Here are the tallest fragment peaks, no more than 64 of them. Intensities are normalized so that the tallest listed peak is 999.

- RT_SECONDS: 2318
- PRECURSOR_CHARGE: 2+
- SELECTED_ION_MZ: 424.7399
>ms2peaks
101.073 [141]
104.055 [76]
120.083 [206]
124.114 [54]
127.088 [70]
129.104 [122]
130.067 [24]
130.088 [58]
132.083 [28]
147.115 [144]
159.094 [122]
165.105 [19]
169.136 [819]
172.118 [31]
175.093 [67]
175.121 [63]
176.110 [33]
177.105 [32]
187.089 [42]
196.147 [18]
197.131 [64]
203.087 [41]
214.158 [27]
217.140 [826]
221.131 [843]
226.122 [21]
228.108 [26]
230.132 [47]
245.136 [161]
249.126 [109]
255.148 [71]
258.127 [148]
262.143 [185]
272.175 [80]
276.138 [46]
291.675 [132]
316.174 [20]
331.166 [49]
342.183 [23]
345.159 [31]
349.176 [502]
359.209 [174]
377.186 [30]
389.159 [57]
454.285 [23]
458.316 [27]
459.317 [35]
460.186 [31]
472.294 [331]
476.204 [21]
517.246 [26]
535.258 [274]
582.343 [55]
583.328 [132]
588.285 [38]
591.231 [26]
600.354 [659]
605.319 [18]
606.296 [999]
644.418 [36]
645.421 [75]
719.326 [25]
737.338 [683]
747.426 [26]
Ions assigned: {"y1 +R": 175.121, "y2 +P": 272.175, "y3 +S": 359.209, "y4 +L": 472.294, "y5 +Q": 600.354, "y6 +F": 747.426, "b2 +TF": 249.126, "b3 +Q": 377.186, "y2-NH3": 255.148, "y3-NH3": 342.183, "y4-H2O": 454.285, "y5-H2O": 582.343, "y5-NH3": 583.328, "y5-H2O++": 291.675, "a2": 221.131, "Q immonium": 101.073, "F immonium": 120.083}
Interpretation: TFQLSPR (prob. 0.99)
Chemical formula: C38H61N11O11; Backbone bonds with an ion: 6 of 6; Observed mass: 847.465 Da; Residues the ladder does not order: none
Probable co-eluting peptide: IMAWSDK [z=2] - y1 147.115, b2 245.136, y2 262.143, b3 316.174, y3 349.176, y4 535.258, y5 606.296, y6 737.338

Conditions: Experimental condition: material: bacterial cells; medium: meat simulation medium; time: exponential growth phase. Digestion was done with trypsin. For these measurements the instrument was Q Exactive HF-X and fragmentation was done by HCD.